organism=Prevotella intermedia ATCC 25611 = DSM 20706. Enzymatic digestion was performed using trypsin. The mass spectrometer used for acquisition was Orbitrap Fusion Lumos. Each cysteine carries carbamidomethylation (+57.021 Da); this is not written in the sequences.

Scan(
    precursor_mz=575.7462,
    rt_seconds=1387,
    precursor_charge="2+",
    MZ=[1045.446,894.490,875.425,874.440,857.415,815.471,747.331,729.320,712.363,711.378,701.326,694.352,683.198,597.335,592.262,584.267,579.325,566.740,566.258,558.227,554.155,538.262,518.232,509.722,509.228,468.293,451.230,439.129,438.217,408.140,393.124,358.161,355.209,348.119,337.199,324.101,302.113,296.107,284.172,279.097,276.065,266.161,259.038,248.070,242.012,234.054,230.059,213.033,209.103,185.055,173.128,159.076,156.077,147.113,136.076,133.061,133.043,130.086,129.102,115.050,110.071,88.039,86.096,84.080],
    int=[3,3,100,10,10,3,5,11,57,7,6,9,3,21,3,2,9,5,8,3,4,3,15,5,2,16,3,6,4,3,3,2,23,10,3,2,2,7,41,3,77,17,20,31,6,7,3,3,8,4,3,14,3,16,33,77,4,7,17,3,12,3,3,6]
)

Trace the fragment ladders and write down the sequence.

At charge 2+, a precursor m/z of 575.7462 gives a neutral mass of 1149.478 Da.

y series, C-terminal residue first, counted from water plus a proton (19.018):
y1 147.113: +128.095 = K
y2 284.172: +137.059 = H
y3 355.209: +71.037 = A
y4 468.293: +113.084 = L/I
y5 597.335: +129.042 = E
y6 712.363: +115.028 = maybe D
y7 875.425: +163.062 = Y
The gap from the last y ion to the whole peptide (MH+) is 275.06, which corresponds to perhaps C(+57.02) + D (order unknown)

b ladder, starting at 1.007 for a proton, read from the N-terminus:
b2 276.065: +275.058 = perhaps C(+57.02) + D (order unknown)
b3 439.129: +163.064 = Y
b4 554.155: +115.026 = maybe D
b5 683.198: +129.043 = E

So far the sequence reads [275.058 Da]Y[115.026 Da]ELAHK, with masses in place of the unread parts. L stands for leucine or isoleucine, which have the same mass.

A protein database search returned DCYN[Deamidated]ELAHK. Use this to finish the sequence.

DC[Carbamidomethyl] weighs 275.058, for the gap of 275.058.
N[Deamidated] weighs 115.027, for the gap of 115.026.
Total: 1149.476 Da calculated, 1149.478 Da from the precursor.

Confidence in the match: 0.99
Fragment assignments:
84.080: Imm-K-NH3
86.096: Imm-L/I
88.039: a1
110.071: Imm-H
129.102: y1-H2O
130.086: y1-NH3
133.043: Imm-C(cam)
136.076: Imm-Y
147.113: y1
209.103: AH internal
248.070: a2
266.161: y2-H2O
276.065: b2
279.097: YN[Deamidated] internal
284.172: y2
296.107: CY-CO internal
324.101: CY internal
337.199: y3-H2O
355.209: y3
358.161: N[Deamidated]EL internal
408.140: YN[Deamidated]E internal
438.217: y7++
439.129: b3
451.230: ELAH internal
468.293: y4
509.228: y8-H2O++
509.722: y8-NH3++
518.232: y8++
554.155: b4
566.740: prec-H2O++
579.325: y5-H2O
597.335: y5
683.198: b5
694.352: y6-H2O
712.363: y6
857.415: y7-H2O
875.425: y7